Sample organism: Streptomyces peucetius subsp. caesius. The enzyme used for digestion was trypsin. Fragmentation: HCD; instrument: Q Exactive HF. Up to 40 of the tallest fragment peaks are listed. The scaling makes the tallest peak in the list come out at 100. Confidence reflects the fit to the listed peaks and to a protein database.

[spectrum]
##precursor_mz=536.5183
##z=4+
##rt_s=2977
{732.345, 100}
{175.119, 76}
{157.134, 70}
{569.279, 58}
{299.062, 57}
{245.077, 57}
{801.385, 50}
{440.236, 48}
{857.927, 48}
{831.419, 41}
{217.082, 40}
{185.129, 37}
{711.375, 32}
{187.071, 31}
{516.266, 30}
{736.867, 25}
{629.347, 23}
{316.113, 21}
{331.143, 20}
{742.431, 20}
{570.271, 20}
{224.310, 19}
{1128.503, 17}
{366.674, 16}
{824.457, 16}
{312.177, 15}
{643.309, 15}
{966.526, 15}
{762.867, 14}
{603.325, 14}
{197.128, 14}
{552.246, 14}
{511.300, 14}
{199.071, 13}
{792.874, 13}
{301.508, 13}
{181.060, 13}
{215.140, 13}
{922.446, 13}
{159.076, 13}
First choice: LADELEDRIEQVYEQHR
Est. probability: 0.99
PTMs: none
Formula: C91H143N27O33
Error: +4.6 ppm
Bonds covered: 11 of 16
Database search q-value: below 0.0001
Species: Streptomyces peucetius
Neutral mass: 2142.044 Da
Residues the ladder does not order: L1-A2, D7-Q11
Fragment annotation:
157.134  a2
159.076  int AD-CO
175.119  y1
185.129  b2
187.071  int AD
217.082  int DE-CO
245.077  int DE
312.177  y2
316.113  int ADE
366.674  y5²⁺
440.236  y3
552.246  y4-NH3
569.279  y4
732.345  y5
736.867  y11²⁺
792.874  y12-NH3²⁺
801.385  y12²⁺
831.419  y6
857.927  y13²⁺
922.446  y14²⁺